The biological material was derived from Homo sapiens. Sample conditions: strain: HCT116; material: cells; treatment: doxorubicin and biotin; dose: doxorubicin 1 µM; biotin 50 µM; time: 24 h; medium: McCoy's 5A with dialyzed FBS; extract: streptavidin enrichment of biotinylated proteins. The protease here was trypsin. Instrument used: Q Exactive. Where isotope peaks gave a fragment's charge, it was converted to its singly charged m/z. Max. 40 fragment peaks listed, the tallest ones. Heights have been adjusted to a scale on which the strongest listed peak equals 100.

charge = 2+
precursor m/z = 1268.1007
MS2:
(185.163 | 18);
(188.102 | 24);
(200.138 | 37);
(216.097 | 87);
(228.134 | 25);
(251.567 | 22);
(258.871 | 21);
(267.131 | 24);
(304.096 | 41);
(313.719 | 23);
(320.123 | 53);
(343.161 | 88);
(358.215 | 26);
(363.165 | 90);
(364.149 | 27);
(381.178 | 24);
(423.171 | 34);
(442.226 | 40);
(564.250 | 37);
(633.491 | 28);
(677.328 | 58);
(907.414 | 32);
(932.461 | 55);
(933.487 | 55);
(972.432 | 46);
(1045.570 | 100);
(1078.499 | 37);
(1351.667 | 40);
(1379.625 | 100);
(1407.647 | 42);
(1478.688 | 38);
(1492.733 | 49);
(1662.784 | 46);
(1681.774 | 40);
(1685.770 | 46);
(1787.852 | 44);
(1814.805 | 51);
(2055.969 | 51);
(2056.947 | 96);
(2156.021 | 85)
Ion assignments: y2 +TF at 267.13 | y3 +N at 381.18 | y16 at 1787.85 | b3 +FDG at 320.12 | b5 +ML at 564.25 | b6 +L at 677.33 | b10 at 1078.50 | b16 at 1685.77 | b17²⁺ +Q at 907.41 | b19 +EL at 2055.97 | y3-H2O at 363.17 | y3-NH3 at 364.15 | y8-NH3 at 932.46 | int(DGM) at 304.10 | int(EGGV) at 343.16 | int(MLL) at 358.22
Sequence: FDGMLLAMAQQHEGGVQELVNTF
How sure: very likely, 90%
PTMs: none
Elemental formula: C111H171N29O35S2
Precursor error: -2.6 ppm
Cleavages seen: 10 of 22
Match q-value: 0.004
Protein: Nuclear migration protein nudC (NUDC, Q9Y266)
Protein positions: 10-32
Observed mass: 2534.187 Da
Specificity: one end was not made by the enzyme